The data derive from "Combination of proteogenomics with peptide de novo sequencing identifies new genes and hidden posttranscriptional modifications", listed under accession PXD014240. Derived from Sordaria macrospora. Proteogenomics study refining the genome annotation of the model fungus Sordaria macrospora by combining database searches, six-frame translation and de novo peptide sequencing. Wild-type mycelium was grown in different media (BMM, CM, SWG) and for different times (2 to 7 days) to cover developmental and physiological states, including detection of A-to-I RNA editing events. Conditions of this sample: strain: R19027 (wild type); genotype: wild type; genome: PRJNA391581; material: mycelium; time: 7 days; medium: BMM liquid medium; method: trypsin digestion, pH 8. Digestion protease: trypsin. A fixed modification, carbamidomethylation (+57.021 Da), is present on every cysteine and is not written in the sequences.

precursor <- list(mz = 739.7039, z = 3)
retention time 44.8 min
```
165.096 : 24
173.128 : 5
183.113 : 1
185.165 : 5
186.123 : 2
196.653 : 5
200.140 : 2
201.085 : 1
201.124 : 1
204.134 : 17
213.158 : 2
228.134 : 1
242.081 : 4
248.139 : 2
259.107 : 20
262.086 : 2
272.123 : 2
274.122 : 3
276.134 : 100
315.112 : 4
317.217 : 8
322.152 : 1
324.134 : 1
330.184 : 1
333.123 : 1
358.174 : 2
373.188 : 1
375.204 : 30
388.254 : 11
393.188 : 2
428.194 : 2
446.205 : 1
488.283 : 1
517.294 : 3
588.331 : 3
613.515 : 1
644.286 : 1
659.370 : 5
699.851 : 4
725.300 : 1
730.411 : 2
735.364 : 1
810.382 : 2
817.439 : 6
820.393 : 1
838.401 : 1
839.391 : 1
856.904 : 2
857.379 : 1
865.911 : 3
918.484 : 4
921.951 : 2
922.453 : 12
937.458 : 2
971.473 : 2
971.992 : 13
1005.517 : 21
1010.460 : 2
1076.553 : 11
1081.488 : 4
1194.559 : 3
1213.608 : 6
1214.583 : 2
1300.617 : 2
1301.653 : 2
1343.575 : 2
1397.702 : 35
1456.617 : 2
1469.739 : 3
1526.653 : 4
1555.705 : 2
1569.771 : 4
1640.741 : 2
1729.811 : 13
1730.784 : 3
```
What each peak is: 204.134: y2 +GK; 317.217: y3 +L; 388.254: y4 +A; 517.294: y5 +E; 588.331: y6 +A; 659.370: y7 +A; 330.184: y7(2+); 730.411: y8 +A; 817.439: y9 +S; 918.484: y10 +T; 1005.517: y11 +S; 1076.553: y12 +A; 1213.608: y13 +H; 1397.702: y15 +PS; 1569.771: y17 +TA; 1729.811: y18 +C; 921.951: y19(2+) +I; 971.473: y20(2+) +V; 276.134: b2 +FQ; 375.204: b3 +V; 488.283: b4 +I; 820.393: b7 +CTA; 186.123: y2-18; 856.904: y18-17(2+); 259.107: b2-17; 358.174: b3-17; 1194.559: b11-18; 248.139: a2; 185.165: int VI-28; 200.140: int QV-28; 201.085: int AE; 213.158: int VI; 228.134: int QV; 262.086: int CT; 272.123: int AAE; 274.122: int IC; 315.112: int CTA-18; 322.152: int PSH; 333.123: int CTA; 373.188: int VIC; 393.188: int APSH; 446.205: int ICTA
Peptide matches: {"FQVICTAPSHASTSAAAEALGK": "firm"}
Mods: only the fixed ones; Calculated mass: 2216.0896 Da; Precursor mass error: +0.1 ppm; Backbone bonds with an ion: 17 of 21; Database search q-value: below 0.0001; Measured neutral mass: 2216.090 Da; Order taken from the database: F1-Q2, T6-A7, P8-S9, G21-K22